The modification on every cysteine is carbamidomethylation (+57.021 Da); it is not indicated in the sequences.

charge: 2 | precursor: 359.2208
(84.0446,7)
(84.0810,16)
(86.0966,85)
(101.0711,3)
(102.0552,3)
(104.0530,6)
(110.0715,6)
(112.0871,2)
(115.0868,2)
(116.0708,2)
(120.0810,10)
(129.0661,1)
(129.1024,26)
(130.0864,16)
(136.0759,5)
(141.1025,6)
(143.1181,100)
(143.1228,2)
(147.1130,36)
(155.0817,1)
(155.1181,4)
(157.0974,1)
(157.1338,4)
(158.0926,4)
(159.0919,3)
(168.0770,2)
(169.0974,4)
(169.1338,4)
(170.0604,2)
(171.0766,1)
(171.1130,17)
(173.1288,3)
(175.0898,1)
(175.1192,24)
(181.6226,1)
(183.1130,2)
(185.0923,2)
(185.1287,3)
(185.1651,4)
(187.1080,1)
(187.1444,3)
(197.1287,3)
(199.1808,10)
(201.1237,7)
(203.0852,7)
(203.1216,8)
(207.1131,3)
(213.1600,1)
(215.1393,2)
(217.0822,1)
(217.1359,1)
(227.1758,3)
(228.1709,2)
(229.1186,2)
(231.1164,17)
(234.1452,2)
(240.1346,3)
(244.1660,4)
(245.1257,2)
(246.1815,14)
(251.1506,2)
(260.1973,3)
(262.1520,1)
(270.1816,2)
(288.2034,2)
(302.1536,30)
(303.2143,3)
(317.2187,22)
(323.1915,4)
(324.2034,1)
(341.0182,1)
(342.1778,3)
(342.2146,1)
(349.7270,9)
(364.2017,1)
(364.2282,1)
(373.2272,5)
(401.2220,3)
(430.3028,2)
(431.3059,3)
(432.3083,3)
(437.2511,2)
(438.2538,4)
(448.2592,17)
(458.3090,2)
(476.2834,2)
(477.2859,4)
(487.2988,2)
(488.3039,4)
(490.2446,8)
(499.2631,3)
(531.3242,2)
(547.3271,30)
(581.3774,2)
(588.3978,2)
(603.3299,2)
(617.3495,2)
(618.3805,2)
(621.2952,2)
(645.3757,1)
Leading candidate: GIVMAVK
Probability correct: 90%
Also possible: -
PTMs: none
Elemental formula: C32H60N8O8S
Error: +2.2 ppm
Bond coverage: 5 of 6
Stretches of unproven order: G1-I2
Identified fragments: y1 = 147.1130; y2 = 246.1815; y3 = 317.2187; y4 = 448.2592; y5 = 547.3271; b2 = 171.1130; b3 = 270.1816; b4 = 401.2220; y1-H2O = 129.1024; y1-NH3 = 130.0864; y2-H2O = 228.1709; a2 = 143.1181; a4 = 373.2272; internal MA-CO = 175.0898; internal IV-CO = 185.1651; internal MA = 203.0852; internal VM-CO = 203.1216; internal IV = 213.1600; internal VM = 231.1164; internal VMA = 302.1536; immonium K-NH3 = 84.0810; immonium L/I = 86.0966; immonium M = 104.0530

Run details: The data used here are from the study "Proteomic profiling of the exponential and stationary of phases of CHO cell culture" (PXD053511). The analysed material came from Cricetulus griseus. Conditions of this sample: strain: CHO-K1GS (non-antibody producing); material: cell pellet; medium: CD FortiCHO with 4 mM L-glutamine; treatment: cycloheximide before harvest; dose: 100 µg/ml for 5 min; time: 96 h (exponential phase). The digest was prepared with trypsin. MS/MS on Orbitrap Eclipse, fragmentation by HCD.